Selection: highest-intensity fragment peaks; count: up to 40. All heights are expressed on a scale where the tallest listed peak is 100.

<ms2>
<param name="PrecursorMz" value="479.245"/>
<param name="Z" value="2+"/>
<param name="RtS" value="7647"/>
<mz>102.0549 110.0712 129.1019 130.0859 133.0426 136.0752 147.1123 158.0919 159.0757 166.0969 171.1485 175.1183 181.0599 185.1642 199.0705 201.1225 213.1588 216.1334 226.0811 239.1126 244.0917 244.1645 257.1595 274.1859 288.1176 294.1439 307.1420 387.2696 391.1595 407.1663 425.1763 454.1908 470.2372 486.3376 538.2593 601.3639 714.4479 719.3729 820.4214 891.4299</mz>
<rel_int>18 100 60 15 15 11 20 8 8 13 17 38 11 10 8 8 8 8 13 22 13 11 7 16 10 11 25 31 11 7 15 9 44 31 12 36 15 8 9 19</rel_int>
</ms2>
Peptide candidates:
1) HTGEIIC(+57.02)K, probability 99%
PTMs: carbamidomethylation on C7
Cleavages seen: 6 of 7
Matched peaks: 147.1123 [y1 +K]; 307.1420 [y2 +C(+57.02)]; 719.3729 [y6]; 820.4214 [y7 +T]; 239.1126 [b2 +HT]; 425.1763 [b4 +GE]; 538.2593 [b5 +I]; 129.1019 [y1-H2O]; 130.0859 [y1-NH3]; 407.1663 [b4-H2O]; 470.2372 [precursor-H2O++]; 288.1176 [int. TGE]; 102.0549 [Imm-E]; 110.0712 [Imm-H]; 133.0426 [Imm-C(cam)]

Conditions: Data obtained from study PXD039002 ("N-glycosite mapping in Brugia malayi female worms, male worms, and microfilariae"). In terms of species, the sample is from Brugia malayi. Experimental condition: material: whole worms; time: adult male; treatment: PNGase F deglycosylation in 18O water; extract: total tryptic peptides (no enrichment). Cleaved with trypsin. The experiment used Q Exactive as its mass spectrometer.